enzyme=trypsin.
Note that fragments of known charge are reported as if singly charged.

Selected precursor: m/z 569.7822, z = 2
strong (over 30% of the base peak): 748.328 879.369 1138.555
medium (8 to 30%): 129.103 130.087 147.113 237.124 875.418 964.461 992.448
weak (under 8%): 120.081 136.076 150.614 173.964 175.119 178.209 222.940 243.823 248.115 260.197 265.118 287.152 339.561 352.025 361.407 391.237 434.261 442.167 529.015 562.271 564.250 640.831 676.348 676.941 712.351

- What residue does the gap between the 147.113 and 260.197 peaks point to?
  It works out to 113.084, which fits leucine or isoleucine (L/I) (residue mass 113.084).

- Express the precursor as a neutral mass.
  A neutral mass of 1137.550 Da follows from (m/z − 1.00728) × 2.

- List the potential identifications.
  FREEADMLK, 95%

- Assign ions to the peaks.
  1138.555 precursor; 748.328 b6; 879.369 b7; 147.113 y1; 992.448 b8; 964.461 a8; 130.087 y1-17; 129.103 y1-18; 260.197 y2; 391.237 y3; 120.081 Imm-F; 287.152 b2-17; 562.271 b4

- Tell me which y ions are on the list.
  y1, y2 and y3.

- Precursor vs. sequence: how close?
  The expected m/z is 569.7817, making the error +0.9 ppm.

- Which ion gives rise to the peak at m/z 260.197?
  m/z 260.197 = y2; the last 2 residues (LK), charge 1+.

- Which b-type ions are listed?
  b4, b6, b7 and b8.